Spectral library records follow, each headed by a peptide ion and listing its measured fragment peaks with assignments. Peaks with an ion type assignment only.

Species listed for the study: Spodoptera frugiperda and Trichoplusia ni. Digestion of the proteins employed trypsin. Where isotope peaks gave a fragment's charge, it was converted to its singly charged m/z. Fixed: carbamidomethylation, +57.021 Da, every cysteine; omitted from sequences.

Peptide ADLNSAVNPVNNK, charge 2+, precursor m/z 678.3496
1) [129.102 9] "y1-H2O"
2) [187.072 10] "b2"
3) [202.081 9] "int. NS"
4) [228.135 11] "int. LN"
5) [261.158 11] "y2"
6) [311.171 14] "int. VNP"
7) [375.198 30] "y3"
8) [554.297 19] "y5-NH3"
9) [571.320 100] "y5"
10) [685.363 53] "y6"
11) [784.433 30] "y7"
12) [855.467 32] "y8"
13) [942.508 29] "y9"
14) [1056.541 30] "y10"
Confidence: very strong, 99%

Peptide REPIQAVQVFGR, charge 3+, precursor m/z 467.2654
1) [120.081 9] "immonium F"
2) [175.119 11] "y1"
3) [286.151 7] "b2"
4) [312.677 25] "b5^2"
5) [348.196 10] "b6^2"
6) [379.208 11] "y3"
7) [478.280 47] "y4"
8) [496.290 48] "b4"
9) [589.311 14] "y5-NH3"
10) [606.337 97] "y5"
11) [624.344 43] "b5"
12) [667.393 46] "a6"
13) [695.383 100] "b6"
14) [705.402 10] "y6"
15) [776.445 12] "y7"
Confidence: very strong, 99%

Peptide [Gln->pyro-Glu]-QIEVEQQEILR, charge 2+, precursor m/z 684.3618
1) [175.119 18] "y1"
2) [197.129 19] "a2"
3) [201.123 9] "int. EV-CO"
4) [211.108 2] "int. EV-H2O"
5) [225.123 15] "b2"
6) [229.118 7] "int. EV"
7) [257.124 2] "int. QQ"
8) [258.109 4] "int. EQ"
9) [271.176 1] "y2-NH3"
10) [288.203 16] "y2"
11) [326.171 5] "a3"
12) [354.167 35] "b3"
13) [401.287 14] "y3"
14) [425.238 8] "a4"
15) [453.233 11] "b4"
16) [530.329 15] "y4"
17) [582.281 2] "b5"
18) [641.359 2] "y5-NH3"
19) [658.389 30] "y5"
20) [768.436 5] "y6-H2O"
21) [769.423 9] "y6-NH3"
22) [786.448 51] "y6"
23) [897.476 21] "y7-H2O"
24) [915.491 100] "y7"
25) [967.433 1] "b8"
26) [1014.561 19] "y8"
27) [1125.581 1] "y9-H2O"
Confidence: very strong, 99%

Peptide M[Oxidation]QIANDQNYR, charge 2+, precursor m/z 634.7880
1) [175.119 6] "y1"
2) [276.102 23] "b2"
3) [389.185 21] "b3"
4) [580.289 10] "y4"
5) [695.310 10] "y5"
6) [809.361 22] "y6"
7) [880.395 100] "y7"
8) [993.474 41] "y8"
Confidence: very strong, 99%

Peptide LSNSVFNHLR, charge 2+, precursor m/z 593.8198
1) [120.081 1] "immonium F"
2) [173.129 11] "a2"
3) [174.087 2] "int. SN-CO"
4) [175.120 10] "y1"
5) [201.123 10] "b2"
6) [202.082 7] "int. SN"
7) [271.106 6] "int. SNS-H2O"
8) [288.202 9] "y2"
9) [289.116 4] "int. SNS"
10) [297.156 2] "b3-H2O"
11) [315.167 2] "b3"
12) [343.690 2] "y5^2"
13) [384.187 10] "b4-H2O"
14) [393.225 4] "y6^2"
15) [402.201 7] "b4"
16) [425.263 10] "y3"
17) [427.737 2] "y7-H2O^2"
18) [436.742 6] "y7^2"
19) [483.256 2] "b5-H2O"
20) [484.757 3] "y8-H2O^2"
21) [539.303 23] "y4"
22) [584.816 1] "precursor-H2O^2"
23) [669.350 7] "y5-NH3"
24) [686.375 100] "y5"
25) [768.409 1] "y6-NH3"
26) [785.442 36] "y6"
27) [855.447 4] "y7-NH3"
28) [872.474 46] "y7"
29) [899.436 2] "b8"
30) [969.494 6] "y8-NH3"
31) [986.517 59] "y8"
32) [1055.532 12] "y9-H2O"
33) [1073.552 62] "y9"
Confidence: very strong, 99%